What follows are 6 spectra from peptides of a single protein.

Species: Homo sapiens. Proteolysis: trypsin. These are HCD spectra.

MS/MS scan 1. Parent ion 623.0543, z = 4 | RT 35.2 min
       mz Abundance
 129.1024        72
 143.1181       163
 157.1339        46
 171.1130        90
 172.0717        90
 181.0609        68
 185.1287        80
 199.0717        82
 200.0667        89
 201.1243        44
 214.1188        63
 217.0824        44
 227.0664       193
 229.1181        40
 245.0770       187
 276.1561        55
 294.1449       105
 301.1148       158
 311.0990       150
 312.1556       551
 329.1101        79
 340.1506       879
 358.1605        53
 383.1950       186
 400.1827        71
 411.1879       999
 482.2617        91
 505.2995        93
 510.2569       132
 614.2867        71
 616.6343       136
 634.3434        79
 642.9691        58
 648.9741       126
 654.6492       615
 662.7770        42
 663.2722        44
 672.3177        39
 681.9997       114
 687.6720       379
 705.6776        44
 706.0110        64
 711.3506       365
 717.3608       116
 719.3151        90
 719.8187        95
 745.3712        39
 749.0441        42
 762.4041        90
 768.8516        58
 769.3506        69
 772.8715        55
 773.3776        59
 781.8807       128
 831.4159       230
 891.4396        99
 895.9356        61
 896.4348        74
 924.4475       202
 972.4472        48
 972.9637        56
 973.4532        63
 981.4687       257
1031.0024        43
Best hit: EDIAVNGEVEGKEEVEQETKEK [99%]
Identified fragments: 129.1024 is y1-H2O | 143.1181 is int AV-CO | 157.1339 is int IA-CO | 171.1130 is int AV | 172.0717 is int NG | 185.1287 is int IA | 201.1243 is int DI-CO | 214.1188 is int VN | 217.0824 is a2 | 227.0664 is b2-H2O | 229.1181 is int DI | 245.0770 is b2 | 276.1561 is y2 | 301.1148 is int NGE | 340.1506 is b3-H2O | 358.1605 is b3 | 400.1827 is int VNGE | 411.1879 is b4-H2O | 505.2995 is y4 | 510.2569 is b5-H2O | 616.6343 is y16^3+ | 634.3434 is y5 | 654.6492 is y17^3+ | 687.6720 is y18^3+ | 711.3506 is y19^3+ | 717.3608 is y12^2+ | 745.3712 is y6-NH3 | 749.0441 is y20^3+ | 762.4041 is y6 | 772.8715 is y13-H2O^2+ | 773.3776 is y13-H2O^2+ isotope | 781.8807 is y13^2+ | 831.4159 is y14^2+ | 891.4396 is y7 | 895.9356 is y15^2+ | 896.4348 is y15^2+ isotope | 924.4475 is y16^2+ | 972.9637 is y17-NH3^2+ | 981.4687 is y17^2+ | 1031.0024 is y18^2+

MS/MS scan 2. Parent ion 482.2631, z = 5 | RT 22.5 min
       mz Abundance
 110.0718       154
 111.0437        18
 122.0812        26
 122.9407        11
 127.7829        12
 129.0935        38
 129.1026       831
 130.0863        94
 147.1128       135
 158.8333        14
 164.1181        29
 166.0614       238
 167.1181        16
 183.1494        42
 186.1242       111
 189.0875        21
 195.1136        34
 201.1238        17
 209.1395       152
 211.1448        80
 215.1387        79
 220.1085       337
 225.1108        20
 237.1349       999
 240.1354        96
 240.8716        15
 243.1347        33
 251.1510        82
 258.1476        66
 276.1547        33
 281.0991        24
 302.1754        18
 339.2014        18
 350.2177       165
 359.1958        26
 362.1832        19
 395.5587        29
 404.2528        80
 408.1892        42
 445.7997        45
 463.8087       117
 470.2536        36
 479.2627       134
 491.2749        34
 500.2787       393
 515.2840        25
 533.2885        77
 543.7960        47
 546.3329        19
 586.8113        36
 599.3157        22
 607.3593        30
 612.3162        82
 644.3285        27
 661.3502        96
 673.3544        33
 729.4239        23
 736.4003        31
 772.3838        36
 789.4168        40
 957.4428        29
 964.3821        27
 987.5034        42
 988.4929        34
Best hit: VHLEKETKEEGKPLQQEKEK [99%]
Identified fragments: 110.0718 is imm(H) | 129.1026 is y1-H2O | 130.0863 is y1-NH3 | 147.1128 is y1 | 183.1494 is int PL-CO | 186.1242 is int GK | 209.1395 is a2 | 211.1448 is int PL | 215.1387 is int LE-CO | 237.1349 is b2 | 240.1354 is b4^2+ | 243.1347 is int LE | 251.1510 is int HL | 258.1476 is y2-H2O | 276.1547 is y2 | 339.2014 is int PLQ | 350.2177 is b3 | 359.1958 is int KET | 395.5587 is y10^3+ | 404.2528 is y3 | 470.2536 is b12^3+ | 479.2627 is b4 | 491.2749 is y8-H2O^2+ | 500.2787 is y8^2+ | 515.2840 is y4-H2O | 533.2885 is y4 | 607.3593 is b5 | 612.3162 is b10^2+ | 644.3285 is y5-NH3 | 661.3502 is y5 | 736.4003 is b6 | 772.3838 is y6-NH3 | 789.4168 is y6

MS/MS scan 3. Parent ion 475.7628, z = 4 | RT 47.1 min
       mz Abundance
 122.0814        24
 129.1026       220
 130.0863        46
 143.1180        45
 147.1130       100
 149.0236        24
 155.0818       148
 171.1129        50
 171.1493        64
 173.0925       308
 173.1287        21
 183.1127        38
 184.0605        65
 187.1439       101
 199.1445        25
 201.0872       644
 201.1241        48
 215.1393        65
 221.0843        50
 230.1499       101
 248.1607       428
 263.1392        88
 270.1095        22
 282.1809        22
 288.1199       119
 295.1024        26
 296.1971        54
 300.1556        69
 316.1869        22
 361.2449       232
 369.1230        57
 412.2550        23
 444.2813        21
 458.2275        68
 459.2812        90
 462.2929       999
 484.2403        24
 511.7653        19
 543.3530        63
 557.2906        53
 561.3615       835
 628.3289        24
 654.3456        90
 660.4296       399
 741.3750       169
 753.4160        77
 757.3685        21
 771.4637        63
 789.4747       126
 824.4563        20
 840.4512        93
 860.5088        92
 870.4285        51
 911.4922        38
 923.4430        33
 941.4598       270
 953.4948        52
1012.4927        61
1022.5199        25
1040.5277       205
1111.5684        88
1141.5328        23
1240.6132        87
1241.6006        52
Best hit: AESPVKEEAVAEVVTITK [99%]
Identified fragments: 129.1026 is y1-H2O | 130.0863 is y1-NH3 | 143.1180 is int AV-CO | 147.1130 is y1 | 171.1129 is int AV | 171.1493 is int VV-CO | 173.0925 is a2 | 173.1287 is int VT-CO | 183.1127 is int VT-H2O | 187.1439 is int TI-CO | 199.1445 is int VV | 201.0872 is b2 | 201.1241 is int VT | 215.1393 is int TI | 230.1499 is y2-H2O | 248.1607 is y2 | 270.1095 is b3-H2O | 288.1199 is b3 | 300.1556 is int EAV | 316.1869 is int TIT | 361.2449 is y3 | 412.2550 is int SPVK | 444.2813 is y4-H2O | 458.2275 is int KEEA | 462.2929 is y4 | 484.2403 is b5 | 511.7653 is b10-H2O^2+ | 543.3530 is y5-H2O | 561.3615 is y5 | 654.3456 is int PVKEEA | 660.4296 is y6 | 741.3750 is b7 | 771.4637 is y7-H2O | 789.4747 is y7 | 860.5088 is y8 | 870.4285 is b8 | 923.4430 is b9-H2O | 941.4598 is b9 | 1022.5199 is b10-H2O | 1040.5277 is b10 | 1111.5684 is b11 | 1240.6132 is b12

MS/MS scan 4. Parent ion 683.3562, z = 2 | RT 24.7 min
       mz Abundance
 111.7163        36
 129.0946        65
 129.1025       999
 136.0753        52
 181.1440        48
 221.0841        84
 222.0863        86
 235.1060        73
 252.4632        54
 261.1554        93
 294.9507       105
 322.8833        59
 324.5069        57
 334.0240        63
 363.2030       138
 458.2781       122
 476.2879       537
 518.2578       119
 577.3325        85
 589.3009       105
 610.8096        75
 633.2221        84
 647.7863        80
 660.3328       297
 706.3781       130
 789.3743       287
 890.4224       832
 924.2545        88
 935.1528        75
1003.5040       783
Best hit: YAKLTEAAEQNK [99%]
Identified fragments: 129.1025 is y1-H2O | 136.0753 is imm(Y) | 235.1060 is b2 | 261.1554 is y2 | 363.2030 is b3 | 458.2781 is b4-H2O | 476.2879 is b4 | 518.2578 is y4 | 577.3325 is b5 | 589.3009 is y5 | 660.3328 is y6 | 706.3781 is b6 | 789.3743 is y7 | 890.4224 is y8 | 1003.5040 is y9

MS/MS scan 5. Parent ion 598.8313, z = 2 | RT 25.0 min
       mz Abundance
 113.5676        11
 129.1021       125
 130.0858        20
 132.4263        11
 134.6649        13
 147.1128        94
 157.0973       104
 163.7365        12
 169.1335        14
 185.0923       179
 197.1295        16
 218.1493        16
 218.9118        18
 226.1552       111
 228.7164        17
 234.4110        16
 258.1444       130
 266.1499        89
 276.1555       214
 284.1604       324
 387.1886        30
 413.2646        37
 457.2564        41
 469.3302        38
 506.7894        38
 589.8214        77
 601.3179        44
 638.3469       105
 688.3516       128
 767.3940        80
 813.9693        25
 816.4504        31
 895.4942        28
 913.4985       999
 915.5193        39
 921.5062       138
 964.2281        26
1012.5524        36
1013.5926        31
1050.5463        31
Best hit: SPVPKSPVEEK [99%]
Identified fragments: 129.1021 is y1-H2O | 130.0858 is y1-NH3 | 147.1128 is y1 | 157.0973 is a2 | 169.1335 is int PV-CO | 185.0923 is b2 | 197.1295 is int PV | 226.1552 is int PK | 258.1444 is y2-H2O | 266.1499 is b3-H2O | 276.1555 is y2 | 284.1604 is b3 | 387.1886 is y3-H2O | 457.2564 is y8^2+ | 506.7894 is y9^2+ | 589.8214 is precursor-H2O^2+ | 601.3179 is y5 | 638.3469 is int PKSPVE | 688.3516 is y6 | 816.4504 is y7 | 895.4942 is y8-H2O | 913.4985 is y8 | 921.5062 is b9 | 1050.5463 is b10

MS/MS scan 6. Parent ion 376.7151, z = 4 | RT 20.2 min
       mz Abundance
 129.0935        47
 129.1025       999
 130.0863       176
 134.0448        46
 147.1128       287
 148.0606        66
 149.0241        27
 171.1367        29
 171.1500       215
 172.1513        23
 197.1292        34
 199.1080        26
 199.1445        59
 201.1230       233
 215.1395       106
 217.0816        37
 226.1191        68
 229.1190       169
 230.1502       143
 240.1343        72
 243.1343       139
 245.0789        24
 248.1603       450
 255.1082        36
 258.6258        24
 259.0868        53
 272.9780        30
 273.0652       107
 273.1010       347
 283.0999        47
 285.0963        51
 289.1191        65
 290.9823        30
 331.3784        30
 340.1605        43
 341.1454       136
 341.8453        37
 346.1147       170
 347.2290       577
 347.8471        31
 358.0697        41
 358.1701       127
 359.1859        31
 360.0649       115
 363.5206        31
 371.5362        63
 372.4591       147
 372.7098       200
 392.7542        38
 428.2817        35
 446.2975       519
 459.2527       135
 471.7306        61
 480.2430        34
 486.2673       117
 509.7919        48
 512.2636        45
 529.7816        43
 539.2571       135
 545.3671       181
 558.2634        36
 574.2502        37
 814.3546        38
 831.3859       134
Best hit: KGGDKSEEKVVVTK [99%]
Identified fragments: 129.1025 is y1-H2O | 130.0863 is y1-NH3 | 147.1128 is y1 | 171.1500 is int VV-CO | 172.1513 is int VV-CO isotope | 199.1445 is int VV | 201.1230 is int VT | 215.1395 is y4-NH3^2+ | 217.0816 is int SE | 226.1191 is b3-NH3 | 230.1502 is y2-H2O | 248.1603 is y2 | 340.1605 is b4-H2O | 341.1454 is b4-NH3 | 347.2290 is y3 | 358.1701 is b4 | 372.4591 is precursor-NH3^4+ | 372.7098 is precursor-NH3^4+ isotope | 392.7542 is y7-H2O^2+ | 446.2975 is y4 | 459.2527 is y13^3+ | 471.7306 is b9-NH3^2+ | 480.2430 is b9^2+ | 486.2673 is b5 | 509.7919 is y9^2+ | 529.7816 is b10^2+ | 545.3671 is y5 | 814.3546 is b8-NH3 | 831.3859 is b8

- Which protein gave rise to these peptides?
  Neurofilament medium polypeptide (NEFM, P07197).

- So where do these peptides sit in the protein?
  YAKLTEAAEQNK (296-307), SPVPKSPVEEK (615-625), AESPVKEEAVAEVVTITK (734-751), VHLEKETKEEGKPLQQEKEK (755-774), EDIAVNGEVEGKEEVEQETKEK (798-819), KGGDKSEEKVVVTK (843-856).

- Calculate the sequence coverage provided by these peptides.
  11% of the sequence (97 out of 916 residues).